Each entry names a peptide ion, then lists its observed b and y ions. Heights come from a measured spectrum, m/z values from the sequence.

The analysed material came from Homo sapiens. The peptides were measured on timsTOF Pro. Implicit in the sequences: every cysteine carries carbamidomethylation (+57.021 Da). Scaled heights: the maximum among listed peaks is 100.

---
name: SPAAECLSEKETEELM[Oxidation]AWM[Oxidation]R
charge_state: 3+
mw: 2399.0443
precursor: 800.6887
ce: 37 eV
mz: [256.129,322.154,327.166,420.199,456.209,484.720,508.234,537.250,549.241,579.271,599.765,601.772,616.240,652.295,726.306,728.334,729.324,781.338,792.855,816.356,836.371,837.880,839.390,892.913,911.398,945.398,968.433,972.929,1037.450,1072.969,1073.493,1097.475,1108.487,1157.013,1198.523,1327.566]
height: [77,18,44,36,100,36,30,51,46,39,55,33,31,34,49,35,45,62,55,19,35,38,37,45,34,32,15,40,74,39,28,41,8,39,28,16]
ion: ["b_3","y_2","b_4","y_6²⁺","b_5","y_7²⁺","y_3","b_10²⁺","y_8²⁺","y_4","y_9²⁺","b_11²⁺","b_6","b_12²⁺","y_5","y_11²⁺","b_7","b_14²⁺","y_12²⁺","b_8","y_13²⁺","b_15²⁺","y_6","y_14²⁺","b_16²⁺","b_9","y_7","y_15²⁺","y_16²⁺","y_17²⁺","b_10","y_8","y_18²⁺","y_19²⁺","y_9","y_10"]

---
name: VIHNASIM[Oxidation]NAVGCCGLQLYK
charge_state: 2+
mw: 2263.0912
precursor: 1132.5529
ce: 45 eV
mz: [350.219,535.299,551.319,664.403,721.424,735.415,882.450,1067.530,1098.507,1166.599]
height: [100,26,26,62,40,31,35,52,29,10]
ion: ["b_3","b_5","y_4","y_5","y_6","b_7","b_8","b_10","y_9","b_11"]

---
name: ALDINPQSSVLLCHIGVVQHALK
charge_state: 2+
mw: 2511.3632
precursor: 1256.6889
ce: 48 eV
mz: [300.155,468.293,527.282,596.352,695.420,794.488,851.510,964.594,1101.653,1251.694,1261.683]
height: [39,11,44,62,46,11,66,11,66,100,28]
ion: ["b_3","y_4","b_5","y_5","y_6","y_7","y_8","y_9","y_10","b_12","y_11"]

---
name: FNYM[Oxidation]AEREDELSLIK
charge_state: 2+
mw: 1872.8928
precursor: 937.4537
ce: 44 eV
mz: [260.197,262.119,373.281,425.182,460.313,572.217,573.397,643.254,702.440,817.467,928.398,1172.468,1614.710]
height: [97,90,90,33,100,36,88,40,29,14,56,38,30]
ion: ["y_2","b_2","y_3","b_3","y_4","b_4","y_5","b_5","y_6","y_7","b_7","b_9","b_13"]

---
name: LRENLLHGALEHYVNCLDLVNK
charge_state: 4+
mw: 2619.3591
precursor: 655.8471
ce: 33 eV
mz: [261.156,351.213,360.224,438.756,467.267,473.308,488.250,502.785,513.278,559.327,588.335,623.849,626.362,692.378,701.419,739.446,861.450,872.938,876.505,880.466,933.526,941.467,960.481,975.493,1004.564,1054.552,1074.536,1074.561,1117.648,1237.625,1237.634,1246.690]
height: [42,73,88,53,73,45,36,79,80,63,32,98,70,28,39,100,51,43,18,27,35,79,40,18,15,33,57,39,10,17,29,44]
ion: ["y_2","y_6²⁺","y_3","b_7²⁺","b_8²⁺","y_4","y_8²⁺","b_9²⁺","b_4","b_10²⁺","y_5","b_11²⁺","b_5","b_12²⁺","y_6","b_6","y_7","y_15²⁺","b_7","b_15²⁺","b_8","y_16²⁺","b_16²⁺","y_8","b_9","y_18²⁺","b_18²⁺","y_9","b_10","y_10","b_21²⁺","b_11"]

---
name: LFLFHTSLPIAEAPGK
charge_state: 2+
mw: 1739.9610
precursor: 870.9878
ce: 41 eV
mz: [204.134,261.160,301.187,372.224,374.244,501.267,521.312,572.304,658.371,685.388,759.419,782.441,846.451,895.525,959.535,982.557,1056.588,1083.604,1169.672,1220.663,1240.709,1367.732,1369.751,1440.789,1480.816,1594.863]
height: [23,38,100,69,48,49,8,31,92,18,25,74,31,27,19,7,29,23,15,23,30,16,15,4,11,8]
ion: ["y_2","b_2","y_3","y_4","b_3","y_5","b_4","y_6","b_5","y_7","b_6","y_8","b_7","y_9","b_8","y_10","b_9","y_11","b_10","y_12","b_11","y_13","b_12","b_13","y_14","b_15"]

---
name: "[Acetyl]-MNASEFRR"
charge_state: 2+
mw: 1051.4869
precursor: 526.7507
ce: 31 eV
mz: [288.101,331.220,359.138,446.170,478.288,575.213,607.331,694.363,765.400,878.383,879.443]
height: [90,39,99,47,100,71,20,100,57,29,50]
ion: ["b_2","y_2","b_3","b_4","y_3","b_5","y_4","y_5","y_6","b_7","y_7"]

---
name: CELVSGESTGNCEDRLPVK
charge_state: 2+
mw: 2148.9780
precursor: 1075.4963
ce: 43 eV
mz: [343.234,403.165,502.233,589.265,612.419,727.446,1016.519,1020.430,1187.584,1288.631,1375.663]
height: [69,52,47,57,100,74,25,48,32,36,29]
ion: ["y_3","b_3","b_4","b_5","y_5","y_6","y_8","b_10","y_10","y_11","y_12"]

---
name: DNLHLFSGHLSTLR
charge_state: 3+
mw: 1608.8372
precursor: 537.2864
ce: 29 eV
mz: [288.203,363.716,392.227,435.743,476.283,480.220,509.277,511.246,565.819,589.367,593.304,611.304,634.349,690.891,726.426,740.373,870.479,884.426,1017.548]
height: [36,62,70,75,100,67,44,60,93,86,54,53,65,87,41,34,35,20,43]
ion: ["y_2","y_6²⁺","y_7²⁺","y_8²⁺","y_4","b_4","y_9²⁺","b_9²⁺","y_10²⁺","y_5","b_5","b_11²⁺","y_11²⁺","y_12²⁺","y_6","b_6","y_8","b_8","y_9"]

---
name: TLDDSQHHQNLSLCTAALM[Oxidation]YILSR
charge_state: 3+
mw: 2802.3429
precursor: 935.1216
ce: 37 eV
mz: [262.151,330.166,375.235,445.193,488.319,527.292,531.734,577.816,588.755,645.297,651.382,657.831,688.813,714.373,745.355,797.342,798.418,825.370,875.894,911.413,911.502,934.401,935.482,946.931,982.539,1003.473,1053.576,1076.991,1136.570,1154.624,1215.065,1237.599,1271.607,1289.587,1295.113,1314.654,1315.123,1351.655,1627.855]
height: [79,59,80,73,94,90,78,16,62,60,24,71,41,61,63,53,47,28,37,44,53,66,100,26,46,66,80,58,21,27,62,33,45,29,32,64,40,47,48]
ion: ["y_2","b_3","y_3","b_4","y_4","y_9²⁺","b_9²⁺","y_10²⁺","b_10²⁺","b_11²⁺","y_5","y_11²⁺","b_12²⁺","y_12²⁺","b_13²⁺","b_7","y_6","b_14²⁺","b_15²⁺","b_16²⁺","y_7","b_8","y_16²⁺","b_17²⁺","y_8","b_18²⁺","y_9","b_19²⁺","y_19²⁺","y_10","b_21²⁺","y_21²⁺","b_22²⁺","b_11","y_22²⁺","y_11","b_23²⁺","y_23²⁺","y_14"]